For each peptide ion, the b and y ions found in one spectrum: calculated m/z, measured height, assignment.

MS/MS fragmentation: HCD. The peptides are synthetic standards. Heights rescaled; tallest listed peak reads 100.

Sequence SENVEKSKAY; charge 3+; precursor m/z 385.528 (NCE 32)
(182.081, 100) y1; (217.082, 31) b2; (253.118, 24) y2; (331.125, 13) b3; (381.213, 25) y3
(412.729, 11) y7++; (468.245, 38) y4; (469.751, 13) y8++; (534.272, 4) y9++; (596.340, 36) y5
(725.383, 35) y6; (824.451, 5) y7

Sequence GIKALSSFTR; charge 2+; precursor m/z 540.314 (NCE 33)
(171.113, 8) b2; (175.119, 11) y1; (276.167, 3) y2; (299.208, 5) b3; (355.695, 1) y6++
(370.245, 38) b4; (423.235, 5) y3; (455.261, 91) y8++; (483.329, 9) b5; (510.267, 23) y4
(511.803, 3) y9++; (570.361, 2) b6; (597.299, 66) y5; (657.393, 1) b7; (710.383, 66) y6
(781.420, 100) y7; (804.461, 1) b8; (909.515, 25) y8

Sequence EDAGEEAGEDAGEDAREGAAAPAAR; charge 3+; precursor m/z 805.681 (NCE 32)
(175.119, 10) y1; (245.077, 11) b2; (316.114, 15) b3; (502.178, 7) b5; (520.783, 25) y11++
(578.297, 8) y12++; (671.329, 11) y14++; (706.847, 38) y15++; (764.361, 27) y16++; (828.882, 15) y17++
(857.393, 100) y18++; (892.912, 55) y19++; (957.433, 56) y20++; (1021.954, 9) y21++; (1050.465, 27) y22++

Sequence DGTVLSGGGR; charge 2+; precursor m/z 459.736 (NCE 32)
(173.056, 4) b2; (175.119, 3) y1; (232.140, 1) y2; (273.653, 2) y6++; (274.103, 26) b3
(289.162, 2) y3; (323.188, 1) y7++; (346.183, 21) y4; (373.172, 5) b4; (433.215, 76) y5
(486.256, 1) b5; (546.299, 100) y6; (645.368, 30) y7; (746.416, 2) y8

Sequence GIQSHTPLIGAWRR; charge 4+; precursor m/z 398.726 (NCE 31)
(171.113, 16) b2; (175.119, 26) y1; (299.171, 2) b3; (323.183, 7) y5++; (323.531, 2) y8+++
(379.725, 15) y6++; (402.900, 11) y10+++; (431.911, 5) y11+++; (436.267, 10) y7++; (484.793, 100) y8++
(535.317, 43) y9++; (603.846, 16) y10++; (645.358, 9) y5; (647.362, 11) y11++; (758.442, 4) y6
(968.579, 2) y8

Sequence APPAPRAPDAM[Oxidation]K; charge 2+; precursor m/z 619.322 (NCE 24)
(147.113, 6) y1; (169.097, 46) b2; (266.150, 5) b3; (337.187, 17) b4; (365.185, 43) y3
(535.277, 29) y10++; (546.269, 14) b11++; (583.803, 79) y11++; (873.458, 53) b9; (901.456, 25) y8
(944.495, 6) b10; (972.493, 5) y9; (1069.546, 100) y10; (1091.530, 7) b11

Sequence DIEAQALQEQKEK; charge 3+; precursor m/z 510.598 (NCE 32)
(147.113, 19) y1; (229.118, 44) b2; (276.155, 13) y2; (358.161, 8) b3; (395.209, 2) y6++
(404.250, 16) y3; (429.198, 1) b4; (451.751, 9) y7++; (487.269, 23) y8++; (532.309, 16) y4
(551.299, 21) y9++; (586.817, 55) y10++; (651.338, 100) y11++; (661.352, 31) y5; (789.410, 52) y6
(902.494, 49) y7; (973.531, 58) y8; (1101.590, 7) y9

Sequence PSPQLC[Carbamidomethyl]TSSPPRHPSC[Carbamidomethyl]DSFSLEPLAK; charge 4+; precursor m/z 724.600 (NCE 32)
(147.113, 37) y1; (185.092, 71) b2; (218.150, 38) y2; (282.145, 6) b3; (379.226, 6) y7++
(410.203, 13) b4; (428.287, 100) y4; (482.570, 5) b13+++; (523.287, 14) b5; (557.329, 21) y5
(597.275, 12) b16+++; (646.656, 18) y17+++; (723.351, 22) b13++; (725.848, 24) y13++; (738.360, 7) y20+++
(757.445, 52) y7; (784.366, 7) b7; (829.398, 12) y22+++; (872.428, 7) y15++; (893.416, 10) b24+++
(895.409, 25) b16++; (920.954, 14) y16++; (933.446, 14) y25+++; (969.481, 28) y17++; (991.546, 13) y9
(1012.997, 11) y18++; (1056.513, 15) y19++; (1106.573, 7) y10; (1187.052, 9) y21++; (1243.594, 9) y22++